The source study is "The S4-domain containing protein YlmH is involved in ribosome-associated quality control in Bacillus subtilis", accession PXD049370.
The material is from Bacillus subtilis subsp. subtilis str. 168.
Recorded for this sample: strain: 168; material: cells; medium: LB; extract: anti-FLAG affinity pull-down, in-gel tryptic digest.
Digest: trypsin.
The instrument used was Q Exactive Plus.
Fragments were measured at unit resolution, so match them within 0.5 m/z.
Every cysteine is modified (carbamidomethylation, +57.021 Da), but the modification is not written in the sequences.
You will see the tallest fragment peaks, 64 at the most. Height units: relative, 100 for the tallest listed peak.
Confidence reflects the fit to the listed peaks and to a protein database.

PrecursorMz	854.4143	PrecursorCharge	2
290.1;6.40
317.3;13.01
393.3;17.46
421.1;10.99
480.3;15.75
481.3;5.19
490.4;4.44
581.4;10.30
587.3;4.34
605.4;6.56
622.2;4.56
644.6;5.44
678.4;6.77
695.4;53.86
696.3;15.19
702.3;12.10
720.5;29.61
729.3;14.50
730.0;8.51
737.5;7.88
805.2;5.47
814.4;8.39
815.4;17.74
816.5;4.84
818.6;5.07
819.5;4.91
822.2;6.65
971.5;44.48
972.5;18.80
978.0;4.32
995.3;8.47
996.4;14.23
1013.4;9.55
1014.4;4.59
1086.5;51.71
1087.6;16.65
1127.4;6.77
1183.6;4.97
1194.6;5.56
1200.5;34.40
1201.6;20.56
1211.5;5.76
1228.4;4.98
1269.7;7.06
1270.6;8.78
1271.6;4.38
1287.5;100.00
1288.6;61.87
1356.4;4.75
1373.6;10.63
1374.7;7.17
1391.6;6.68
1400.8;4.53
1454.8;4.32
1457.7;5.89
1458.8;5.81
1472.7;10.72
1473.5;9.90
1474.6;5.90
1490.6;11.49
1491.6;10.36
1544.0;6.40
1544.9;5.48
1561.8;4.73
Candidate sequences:
#1 YSGLSNDLYNTYVAK (0.99)
PTMs: none
Formula: C77H114N18O26
Cleavages seen: 12 of 14
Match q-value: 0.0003
From protein: Minor teichoic acid biosynthesis protein GgaB (ggaB, P46918)
Order not shown by the fragments: Y1-S2, L8-Y9
Fragment annotation: 290.1 b3-H2O, 317.3 y3, 393.3 a4, 421.1 b4, 480.3 y4, 481.3 y4 isotope, 581.4 y5, 605.4 b6-NH3, 622.2 b6, 678.4 y6-NH3, 695.4 y6, 696.3 y6 isotope, 720.5 y13-H2O++, 729.3 y13++, 737.5 b7, 971.5 y8, 972.5 y8 isotope, 995.3 b9-H2O, 996.4 b9-NH3, 1013.4 b9, 1014.4 b9 isotope, 1086.5 y9, 1087.6 y9 isotope, 1127.4 b10, 1183.6 y10-NH3, 1200.5 y10, 1201.6 y10 isotope, 1211.5 b11-NH3, 1228.4 b11, 1269.7 y11-H2O, 1270.6 y11-NH3, 1271.6 y11-NH3 isotope, 1287.5 y11, 1288.6 y11 isotope, 1373.6 b12-H2O, 1391.6 b12, 1400.8 y12, 1457.7 y13, 1458.8 y13 isotope, 1472.7 b13-H2O, 1473.5 b13-H2O isotope, 1490.6 b13, 1491.6 b13 isotope, 1561.8 b14